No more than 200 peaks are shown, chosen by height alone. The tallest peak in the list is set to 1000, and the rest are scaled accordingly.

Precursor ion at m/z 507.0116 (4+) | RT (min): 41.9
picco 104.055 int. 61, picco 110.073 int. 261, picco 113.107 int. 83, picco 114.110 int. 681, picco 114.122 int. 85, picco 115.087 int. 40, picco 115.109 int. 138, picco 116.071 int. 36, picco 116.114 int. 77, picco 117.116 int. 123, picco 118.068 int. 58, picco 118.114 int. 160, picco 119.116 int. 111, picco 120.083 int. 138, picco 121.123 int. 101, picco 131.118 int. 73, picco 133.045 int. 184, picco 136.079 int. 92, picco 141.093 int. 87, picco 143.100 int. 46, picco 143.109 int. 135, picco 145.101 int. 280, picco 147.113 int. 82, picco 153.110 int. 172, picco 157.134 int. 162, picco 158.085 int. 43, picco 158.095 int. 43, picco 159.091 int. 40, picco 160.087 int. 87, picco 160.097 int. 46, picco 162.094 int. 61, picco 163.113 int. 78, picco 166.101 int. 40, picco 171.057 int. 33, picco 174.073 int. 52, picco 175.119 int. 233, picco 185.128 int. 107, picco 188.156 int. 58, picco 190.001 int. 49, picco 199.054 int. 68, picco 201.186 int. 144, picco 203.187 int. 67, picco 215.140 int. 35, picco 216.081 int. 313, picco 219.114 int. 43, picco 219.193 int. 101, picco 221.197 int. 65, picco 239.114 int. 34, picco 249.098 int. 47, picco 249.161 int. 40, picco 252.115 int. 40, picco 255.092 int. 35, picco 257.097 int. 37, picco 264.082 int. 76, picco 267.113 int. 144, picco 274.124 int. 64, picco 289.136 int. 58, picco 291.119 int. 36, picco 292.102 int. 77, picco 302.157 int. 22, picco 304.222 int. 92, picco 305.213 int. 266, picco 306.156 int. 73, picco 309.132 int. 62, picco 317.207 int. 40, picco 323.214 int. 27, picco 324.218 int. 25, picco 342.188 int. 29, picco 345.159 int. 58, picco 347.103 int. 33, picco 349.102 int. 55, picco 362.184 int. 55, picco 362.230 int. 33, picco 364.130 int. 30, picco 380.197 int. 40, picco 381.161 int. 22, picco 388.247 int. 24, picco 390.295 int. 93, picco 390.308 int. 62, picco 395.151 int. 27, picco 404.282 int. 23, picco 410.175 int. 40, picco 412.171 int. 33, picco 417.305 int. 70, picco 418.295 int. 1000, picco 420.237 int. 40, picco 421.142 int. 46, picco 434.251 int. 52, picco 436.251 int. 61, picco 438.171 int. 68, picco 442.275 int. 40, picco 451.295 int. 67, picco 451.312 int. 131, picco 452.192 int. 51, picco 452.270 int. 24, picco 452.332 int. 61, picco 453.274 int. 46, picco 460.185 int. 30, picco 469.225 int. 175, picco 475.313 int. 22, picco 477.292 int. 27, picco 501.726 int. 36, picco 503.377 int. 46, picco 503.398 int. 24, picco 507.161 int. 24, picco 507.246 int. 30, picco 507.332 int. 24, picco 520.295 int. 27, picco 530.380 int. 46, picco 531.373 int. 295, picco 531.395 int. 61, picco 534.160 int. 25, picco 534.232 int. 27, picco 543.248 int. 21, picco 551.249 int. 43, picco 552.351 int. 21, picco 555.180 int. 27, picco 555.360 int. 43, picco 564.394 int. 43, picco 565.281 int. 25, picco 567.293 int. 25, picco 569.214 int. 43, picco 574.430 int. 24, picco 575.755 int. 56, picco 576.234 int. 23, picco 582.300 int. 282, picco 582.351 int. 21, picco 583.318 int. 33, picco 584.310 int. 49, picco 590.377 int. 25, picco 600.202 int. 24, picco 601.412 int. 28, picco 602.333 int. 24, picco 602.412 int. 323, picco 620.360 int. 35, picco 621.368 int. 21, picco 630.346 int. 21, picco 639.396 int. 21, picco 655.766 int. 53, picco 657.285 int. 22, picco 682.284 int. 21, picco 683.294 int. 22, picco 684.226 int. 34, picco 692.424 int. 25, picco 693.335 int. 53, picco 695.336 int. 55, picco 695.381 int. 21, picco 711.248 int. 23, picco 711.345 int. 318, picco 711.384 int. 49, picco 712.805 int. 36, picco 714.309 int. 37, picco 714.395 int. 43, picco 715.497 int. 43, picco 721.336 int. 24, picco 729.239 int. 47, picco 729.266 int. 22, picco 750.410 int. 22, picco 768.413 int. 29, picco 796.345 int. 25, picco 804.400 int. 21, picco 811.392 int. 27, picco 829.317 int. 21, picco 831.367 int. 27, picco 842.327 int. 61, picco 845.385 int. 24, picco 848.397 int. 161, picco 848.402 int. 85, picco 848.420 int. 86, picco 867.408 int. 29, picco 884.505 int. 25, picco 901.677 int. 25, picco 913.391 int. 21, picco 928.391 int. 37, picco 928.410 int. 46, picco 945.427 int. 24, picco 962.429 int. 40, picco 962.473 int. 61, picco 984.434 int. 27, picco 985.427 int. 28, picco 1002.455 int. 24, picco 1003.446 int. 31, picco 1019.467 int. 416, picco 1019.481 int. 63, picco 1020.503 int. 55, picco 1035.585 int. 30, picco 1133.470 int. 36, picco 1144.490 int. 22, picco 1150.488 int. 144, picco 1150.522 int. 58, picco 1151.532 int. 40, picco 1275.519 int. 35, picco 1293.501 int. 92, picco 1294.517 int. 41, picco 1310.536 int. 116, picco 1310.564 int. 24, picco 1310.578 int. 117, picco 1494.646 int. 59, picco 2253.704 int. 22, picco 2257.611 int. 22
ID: [iTRAQ8plex]-ILALC[Carbamidomethyl]MGNHELYMR (99%)
Modifications: an iTRAQ 8-plex tag on the N-terminus and carbamidomethylation on C5; Elemental formula: C81[13C]7H145N24[15N]O23S3; Mass error: -6.9 ppm; Bonds covered: 13 of 13; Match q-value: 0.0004
Peak labels:
175.119 → y1
306.156 → y2
469.225 → y3
582.300 → y4
711.345 → y5
848.402 → y6
962.429 → y7
1019.467 → y8
1150.522 → y9
575.755 → y9^2+
1310.536 → y10
655.766 → y10^2+
1494.646 → y12
418.295 → b1
531.373 → b2
602.412 → b3
715.497 → b4
158.095 → y1-17
289.136 → y2-17
452.192 → y3-17
565.281 → y4-17
693.335 → y5-18
831.367 → y6-17
945.427 → y7-17
1002.455 → y8-17
501.726 → y8-17^2+
1133.470 → y9-17
1293.501 → y10-17
390.295 → a1
503.377 → a2
574.430 → a3
157.134 → int LA-28
185.128 → int LA
345.159 → int ALC[Carbamidomethyl]
438.171 → int GNHE
104.055 → imm M
110.073 → imm H
113.107 → tag reporter
114.110 → tag reporter
114.122 → tag reporter
115.109 → tag reporter
116.114 → tag reporter
117.116 → tag reporter
118.114 → tag reporter
119.116 → tag reporter
1151.532 → y9 iso1

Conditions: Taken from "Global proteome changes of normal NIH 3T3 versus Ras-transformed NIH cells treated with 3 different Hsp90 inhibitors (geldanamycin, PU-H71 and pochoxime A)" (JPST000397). This one is from Mus musculus. Cell pellets after 24 h inhibitor or DMSO treatment; tryptic digestion, iTRAQ 8-plex labelling, peptide fractionation, LC-MS/MS on TripleTOF 5600, quantification with ProteinPilot. Conditions of this sample: material: cultured fibroblast cells; time: 24 h treatment; medium: DMEM with 10% fetal bovine serum; mixed in run: normal NIH-3T3 and Ras-transformed NIH-3T3 cells treated with vehicle (DMSO), geldanamycin, PU-H71 or pochoxime A. The digestion used trypsin. The spectra were recorded on TripleTOF 5600.